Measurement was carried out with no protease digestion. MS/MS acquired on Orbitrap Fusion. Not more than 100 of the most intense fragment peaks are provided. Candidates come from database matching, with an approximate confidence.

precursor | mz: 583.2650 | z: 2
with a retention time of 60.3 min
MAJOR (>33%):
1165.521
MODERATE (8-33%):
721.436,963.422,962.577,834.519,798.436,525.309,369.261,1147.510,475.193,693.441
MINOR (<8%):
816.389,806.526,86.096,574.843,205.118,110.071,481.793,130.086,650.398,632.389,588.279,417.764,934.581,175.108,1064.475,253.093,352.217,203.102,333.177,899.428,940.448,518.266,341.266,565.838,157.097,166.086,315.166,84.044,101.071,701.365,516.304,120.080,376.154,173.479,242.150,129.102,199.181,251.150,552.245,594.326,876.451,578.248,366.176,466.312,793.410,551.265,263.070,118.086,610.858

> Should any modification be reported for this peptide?
Yes, the peptide carries oxidation on M3.

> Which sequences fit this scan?
TTM[Oxidation]DIIHDGF [0.99]

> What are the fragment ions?
166.09 y1, 475.19 y4, 588.28 y5, 701.37 y6, 816.39 y7, 963.42 y8, 1064.48 y9, 203.10 b2, 578.25 b5, 899.43 y8-CH4SO, 175.11 a2, 551.27 prec-CH4SO++, 1165.52 prec, 86.10 imm. L/I, 110.07 imm. H, 120.08 imm. F
Probable second peptide in the scan: RVLPPSALQSV, charge 2, m/z 583.85; its peaks: 118.09 y1, 205.12 y2, 333.18 y3, 369.26 b3, 466.31 b4, 650.40 b6, 721.44 b7, 798.44 y8, 834.52 b8, 962.58 b9